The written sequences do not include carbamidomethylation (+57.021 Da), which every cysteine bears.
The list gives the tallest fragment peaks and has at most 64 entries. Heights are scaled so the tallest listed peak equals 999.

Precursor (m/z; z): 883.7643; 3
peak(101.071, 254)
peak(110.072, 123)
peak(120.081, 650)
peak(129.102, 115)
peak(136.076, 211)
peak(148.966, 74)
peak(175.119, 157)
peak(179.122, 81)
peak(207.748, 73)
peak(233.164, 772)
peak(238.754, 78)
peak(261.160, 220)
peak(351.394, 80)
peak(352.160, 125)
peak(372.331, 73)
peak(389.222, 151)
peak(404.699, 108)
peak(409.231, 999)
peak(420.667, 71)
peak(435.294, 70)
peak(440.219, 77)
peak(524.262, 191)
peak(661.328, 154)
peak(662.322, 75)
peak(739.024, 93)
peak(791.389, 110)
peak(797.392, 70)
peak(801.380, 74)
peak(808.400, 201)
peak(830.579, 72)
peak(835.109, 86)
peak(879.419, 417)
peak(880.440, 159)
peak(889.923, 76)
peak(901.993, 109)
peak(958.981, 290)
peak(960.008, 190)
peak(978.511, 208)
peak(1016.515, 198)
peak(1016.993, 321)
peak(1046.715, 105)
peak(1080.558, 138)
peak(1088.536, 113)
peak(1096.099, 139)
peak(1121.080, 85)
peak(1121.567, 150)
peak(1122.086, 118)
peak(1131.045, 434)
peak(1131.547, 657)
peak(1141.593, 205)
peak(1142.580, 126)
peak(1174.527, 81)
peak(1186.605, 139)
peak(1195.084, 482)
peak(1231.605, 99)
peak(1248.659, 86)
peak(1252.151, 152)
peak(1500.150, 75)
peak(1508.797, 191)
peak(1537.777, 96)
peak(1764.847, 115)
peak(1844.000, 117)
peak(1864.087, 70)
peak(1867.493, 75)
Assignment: FLQTQDDRPFFLYVAFHDPHR
Conf.: 0.90
Also possible: none found
Modifications: none | Molecular formula: C125H173N33O32 | Theoretical neutral mass: 2648.2924 Da | Error: -8.1 ppm | Matched intensity: 60% | Bond coverage: 11 of 20 | Precursor neutral mass: 2648.271 Da | Order taken from the database: F1-L2, T4-Q5, D7-Y13, P19-H20
Identified fragments:
peak(101.071, 254) Imm-Q
peak(110.072, 123) Imm-H
peak(120.081, 650) Imm-F
peak(129.102, 115) ?
peak(136.076, 211) Imm-Y
peak(148.966, 74) ?
peak(175.119, 157) y1
peak(179.122, 81) ?
peak(207.748, 73) ?
peak(233.164, 772) a2
peak(238.754, 78) ?
peak(261.160, 220) b2
peak(351.394, 80) ?
peak(352.160, 125) ?
peak(372.331, 73) ?
peak(389.222, 151) b3
peak(404.699, 108) y6^2
peak(409.231, 999) y3
peak(420.667, 71) ?
peak(435.294, 70) ?
peak(440.219, 77) y7^2
peak(524.262, 191) y4
peak(661.328, 154) y5
peak(662.322, 75) ?
peak(739.024, 93) ?
peak(791.389, 110) ?
peak(797.392, 70) ?
peak(801.380, 74) ?
peak(808.400, 201) y6
peak(830.579, 72) ?
peak(835.109, 86) ?
peak(879.419, 417) y7
peak(880.440, 159) ?
peak(889.923, 76) ?
peak(901.993, 109) ?
peak(958.981, 290) y15^2
peak(960.008, 190) ?
peak(978.511, 208) y8
peak(1016.515, 198) y16^2
peak(1016.993, 321) ?
peak(1046.715, 105) ?
peak(1080.558, 138) ?
peak(1088.536, 113) ?
peak(1096.099, 139) ?
peak(1121.080, 85) ?
peak(1121.567, 150) ?
peak(1122.086, 118) ?
peak(1131.045, 434) y18^2
peak(1131.547, 657) y18^2 isotope
peak(1141.593, 205) ?
peak(1142.580, 126) ?
peak(1174.527, 81) ?
peak(1186.605, 139) ?
peak(1195.084, 482) y19^2
peak(1231.605, 99) b10-NH3
peak(1248.659, 86) ?
peak(1252.151, 152) ?
peak(1500.150, 75) ?
peak(1508.797, 191) ?
peak(1537.777, 96) ?
peak(1764.847, 115) ?
peak(1844.000, 117) ?
peak(1864.087, 70) ?
peak(1867.493, 75) ?

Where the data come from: Origin (species): Homo sapiens. Proteins were digested with trypsin. MS2 fragmentation method: HCD.